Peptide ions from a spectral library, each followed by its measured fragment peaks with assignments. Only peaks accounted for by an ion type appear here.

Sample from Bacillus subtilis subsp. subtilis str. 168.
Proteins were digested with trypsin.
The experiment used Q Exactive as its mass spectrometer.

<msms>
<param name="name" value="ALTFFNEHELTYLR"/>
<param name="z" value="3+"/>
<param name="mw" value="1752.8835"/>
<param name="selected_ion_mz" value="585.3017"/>
<mz>1321.643 1174.574 1060.541 931.493 794.438 665.399 587.786 552.315 466.256 451.263 434.248 288.203 286.177 268.168 267.110 262.118 249.124 249.098 244.094 231.114 221.128 215.139 197.129 187.144 185.129 175.120 158.094 157.134 136.076 120.081 110.072 102.055</mz>
<intensity>0.074 0.078 0.094 0.263 0.228 0.204 0.027 0.100 0.029 0.049 0.021 0.062 0.024 0.038 0.055 0.046 0.133 0.039 0.019 0.049 0.446 0.042 0.018 0.025 0.276 0.198 0.047 1.000 0.092 0.625 0.207 0.022</intensity>
<ann>"y_10" "y_9" "y_8" "y_7" "y_6" "y_5" "y_9 2+" "y_4" "y_7 2+" "y_3" "y_3-NH3" "y_2" "b_3" "b_3-H2O" "int(EH)" "int(FN)" "int(TF)" "int(EH-H2O)" "int(NE)" "int(TF-H2O)" "int(TF-CO)" "int(LT)" "int(LT-H2O)" "int(LT-CO)" "b_2" "y_1" "y_1-NH3" "a_2" "Imm-Y" "Imm-F" "Imm-H" "Imm-E"</ann>
</msms>
Est. probability: 0.99

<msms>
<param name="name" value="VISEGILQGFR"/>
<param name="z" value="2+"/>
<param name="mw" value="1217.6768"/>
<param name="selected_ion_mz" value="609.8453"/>
<mz>1006.532 919.499 790.458 733.430 620.351 507.266 379.209 300.191 274.104 217.082 213.159 201.123 189.087 185.165 175.118 120.081 102.055</mz>
<intensity>1.000 0.080 0.230 0.034 0.116 0.048 0.073 0.034 0.078 0.049 0.225 0.045 0.082 0.846 0.119 0.344 0.075</intensity>
<ann>"y_9" "y_8" "y_7" "y_6" "y_5" "y_4" "y_3" "b_3" "int(SEG)" "int(SE)" "b_2" "int(IS)" "int(SE-CO)" "a_2" "y_1" "Imm-F" "Imm-E"</ann>
</msms>
Est. probability: 0.99